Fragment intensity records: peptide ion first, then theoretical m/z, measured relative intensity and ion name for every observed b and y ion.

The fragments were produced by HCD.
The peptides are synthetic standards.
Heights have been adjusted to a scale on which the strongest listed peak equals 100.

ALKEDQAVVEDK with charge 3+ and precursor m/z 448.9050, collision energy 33
147.1128: 24.1% <y1>
185.1284: 12.1% <b2>
245.6290: 4.9% <y4 2+>
262.1397: 84.3% <y2>
279.1501: 1.3% <b5 2+>
295.1632: 2.6% <y5 2+>
313.2234: 3.5% <b3>
343.1794: 4.0% <b6 2+>
378.6980: 2.5% <b7 2+>
391.1823: 37.8% <y3>
442.2660: 6.8% <b4>
490.2508: 100.0% <y4>
557.2930: 14.2% <b5>
580.7933: 12.8% <y10 2+>
589.3192: 47.0% <y5>
637.3353: 3.4% <y11 2+>
660.3563: 21.4% <y6>
685.3515: 23.6% <b6>
756.3887: 22.8% <b7>
855.4570: 1.1% <b8>
903.4418: 4.0% <y8>
1032.4844: 5.1% <y9>

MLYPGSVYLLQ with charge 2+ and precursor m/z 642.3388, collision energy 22
147.0764: 100.0% <y1>
245.1318: 30.7% <b2>
260.1605: 47.1% <y2>
373.2445: 6.7% <y3>
408.1952: 25.0% <b3>
505.2479: 2.8% <b4>
536.3079: 17.9% <y4>
748.3698: 17.1% <b7>
779.4298: 2.1% <y7>
876.4825: 60.5% <y8>
911.4332: 17.6% <b8>
1024.5172: 52.0% <b9>
1039.5459: 5.5% <y9>
1137.6013: 48.3% <b10>

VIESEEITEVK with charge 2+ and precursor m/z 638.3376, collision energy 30
147.1128: 6.0% <y1>
213.1598: 47.4% <b2>
246.1812: 8.8% <y2>
342.2024: 6.4% <b3>
375.2238: 5.7% <y3>
429.2344: 1.2% <b4>
476.2715: 20.5% <y4>
532.2613: 0.8% <y9 2+>
558.2770: 0.9% <b5>
588.8033: 1.6% <y10 2+>
589.3555: 10.1% <y5>
718.3981: 12.8% <y6>
847.4407: 10.1% <y7>
901.4513: 0.3% <b8>
934.4728: 46.5% <y8>
1063.5154: 100.0% <y9>
1176.5994: 8.1% <y10>

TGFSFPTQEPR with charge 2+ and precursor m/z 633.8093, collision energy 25
159.0764: 7.3% <b2>
175.1190: 4.2% <y1>
272.1717: 13.0% <y2>
306.1448: 15.9% <b3>
364.1903: 9.0% <y6 2+>
393.1768: 13.7% <b4>
401.2143: 4.1% <y3>
437.7245: 8.4% <y7 2+>
540.2453: 12.9% <b5>
554.7747: 7.3% <y9 2+>
630.3206: 7.5% <y5>
727.3734: 100.0% <y6>
874.4418: 19.2% <y7>
961.4738: 22.7% <y8>
995.4469: 2.8% <b9>

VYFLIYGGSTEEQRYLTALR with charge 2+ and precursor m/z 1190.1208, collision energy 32
175.1190: 78.3% <y1>
263.1390: 57.5% <b2>
288.2030: 4.8% <y2>
359.2401: 7.0% <y3>
410.2074: 100.0% <b3>
460.2878: 11.7% <y4>
523.2915: 62.2% <b4>
573.3719: 12.8% <y5>
636.3755: 22.5% <b5>
690.3675: 3.7% <y11 2+>
733.8835: 5.0% <y12 2+>
736.4352: 16.2% <y6>
762.3943: 11.5% <y13 2+>
790.9050: 4.7% <y14 2+>
799.4389: 5.2% <b6>
872.4366: 10.9% <y15 2+>
928.9787: 11.5% <y16 2+>
985.5208: 4.5% <y17 2+>
1020.5949: 33.7% <y8>
1059.0549: 15.1% <y18 2+>
1149.6375: 18.2% <y9>
1359.6467: 4.1% <b12>

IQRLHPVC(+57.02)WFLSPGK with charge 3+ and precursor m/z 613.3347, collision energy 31
147.1128: 15.4% <y1>
204.1343: 11.4% <y2>
242.1499: 1.1% <b2>
301.1870: 61.4% <y3>
324.7007: 17.4% <b5 2+>
373.2270: 14.3% <b6 2+>
388.2191: 20.3% <y4>
398.2510: 4.9% <b3>
422.7612: 22.8% <b7 2+>
497.7444: 1.7% <y8 2+>
501.3031: 7.4% <y5>
502.7766: 17.0% <b8 2+>
511.3351: 4.7% <b4>
595.8050: 39.4% <y10 2+>
595.8162: 39.4% <b9 2+>
648.3940: 100.0% <b5>
669.3504: 20.3% <b10 2+>
725.8925: 10.6% <b11 2+>
769.4084: 12.2% <b12 2+>
834.4509: 13.3% <y7>
844.5152: 7.6% <b7>
862.9563: 2.3% <y14 2+>
994.4815: 30.2% <y8>
1093.5499: 4.3% <y9>
1190.6027: 4.9% <y10>

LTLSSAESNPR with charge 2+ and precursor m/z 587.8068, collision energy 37
175.1190: 3.9% <y1>
215.1390: 32.4% <b2>
272.1717: 15.1% <y2>
386.2146: 4.7% <y3>
415.2551: 1.5% <b4>
473.2467: 29.9% <y4>
602.2892: 31.8% <y5>
673.3264: 39.0% <y6>
760.3584: 56.8% <y7>
847.3904: 100.0% <y8>
960.4745: 55.1% <y9>
1061.5222: 13.5% <y10>

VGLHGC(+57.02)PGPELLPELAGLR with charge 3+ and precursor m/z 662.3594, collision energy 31
175.1190: 3.0% <y1>
345.2245: 2.8% <y3>
378.2242: 24.2% <y7 2+>
389.6869: 4.3% <b8 2+>
407.2401: 2.0% <b4>
416.2616: 4.9% <y4>
434.7662: 1.9% <y8 2+>
438.2133: 4.1% <b9 2+>
464.2616: 1.0% <b5>
502.7346: 27.5% <b10 2+>
529.3456: 11.3% <y5>
559.2766: 11.4% <b11 2+>
615.8186: 1.1% <b12 2+>
624.2922: 12.6% <b6>
658.3882: 6.7% <y6>
721.3450: 0.4% <b7>
755.4410: 100.0% <y7>
778.3665: 16.0% <b8>
868.5251: 9.1% <y8>
981.6091: 4.3% <y9>
1004.4619: 20.1% <b10>
1110.6517: 1.4% <y10>
1117.5459: 14.6% <b11>
1207.7045: 0.9% <y11>
1230.6300: 5.8% <b12>

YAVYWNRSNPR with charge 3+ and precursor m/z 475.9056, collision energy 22
175.1190: 0.2% <y1>
235.1077: 25.1% <b2>
272.1717: 0.2% <y2>
315.1775: 0.3% <y5 2+>
334.1761: 3.9% <b3>
372.1990: 1.9% <y6 2+>
386.2146: 0.1% <y3>
465.2386: 11.4% <y7 2+>
473.2467: 0.5% <y4>
497.2395: 0.3% <b4>
546.7703: 43.6% <y8 2+>
596.3045: 100.0% <y9 2+>
631.8231: 40.1% <y10 2+>
683.3188: 0.1% <b5>

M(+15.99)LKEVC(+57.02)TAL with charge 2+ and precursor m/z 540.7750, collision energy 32
132.1019: 86.7% <y1>
203.1390: 61.8% <y2>
261.1267: 26.7% <b2>
304.1867: 8.8% <y3>
309.1700: 13.8% <b5 2+>
389.1853: 20.6% <b6 2+>
389.2217: 11.1% <b3>
439.7092: 8.1% <b7 2+>
518.2643: 50.2% <b4>
617.3327: 100.0% <b5>
777.3633: 44.5% <b6>
820.4233: 12.9% <y7>
878.4110: 39.0% <b7>
949.4482: 15.0% <b8>